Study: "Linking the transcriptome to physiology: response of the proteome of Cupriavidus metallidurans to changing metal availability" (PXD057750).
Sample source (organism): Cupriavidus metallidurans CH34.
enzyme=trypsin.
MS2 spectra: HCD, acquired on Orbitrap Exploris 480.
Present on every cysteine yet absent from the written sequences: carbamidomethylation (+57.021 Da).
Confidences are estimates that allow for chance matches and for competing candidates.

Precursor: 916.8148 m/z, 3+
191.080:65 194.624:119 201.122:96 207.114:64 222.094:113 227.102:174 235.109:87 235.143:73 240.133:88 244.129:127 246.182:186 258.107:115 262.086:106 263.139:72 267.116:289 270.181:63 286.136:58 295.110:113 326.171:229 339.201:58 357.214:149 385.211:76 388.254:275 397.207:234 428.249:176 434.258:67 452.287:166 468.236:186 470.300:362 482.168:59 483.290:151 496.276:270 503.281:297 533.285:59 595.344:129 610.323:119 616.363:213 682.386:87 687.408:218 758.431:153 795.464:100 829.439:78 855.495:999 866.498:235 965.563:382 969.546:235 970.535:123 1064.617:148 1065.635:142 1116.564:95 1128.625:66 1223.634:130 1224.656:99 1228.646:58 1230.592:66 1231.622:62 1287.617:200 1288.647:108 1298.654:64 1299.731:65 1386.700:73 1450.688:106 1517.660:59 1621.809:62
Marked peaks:
y2: 246.182
y4: 388.254
y5: 503.281
y6: 616.363
y7: 687.408
y8: 758.431
y9: 855.495
y9^2+: 428.249
y10: 969.546
y11: 1116.564
y12: 1230.592
y13: 1287.617
y14: 1450.688
b3: 357.214
b4: 470.300
b7: 795.464
b8: 866.498
b9: 965.563
b9^2+: 483.290
b10: 1064.617
y13-64: 1223.634
y14-64: 1386.700
b3-18: 339.201
b4-18: 452.287
a2: 201.122
internal-YA-28: 207.114
internal-PE: 227.102
internal-YA: 235.109
internal-VY-28: 235.143
internal-PAA: 240.133
internal-DK: 244.129
internal-DAA: 258.107
internal-NM[Oxidation]: 262.086
internal-VY: 263.139
internal-VAV: 270.181
internal-PEV: 326.171
internal-PEVA: 397.207
internal-YGNM[Oxidation]: 482.168
internal-PEVAV: 496.276
internal-PEVAVV: 595.344
Putative peptide: IDKLPEVAVVYAYGNM[Oxidation]NPAAIDAAVK 0.99
Precursor error: +0.8 ppm
Bonds covered: 18 of 25
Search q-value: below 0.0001
Neutral mass: 2747.423 Da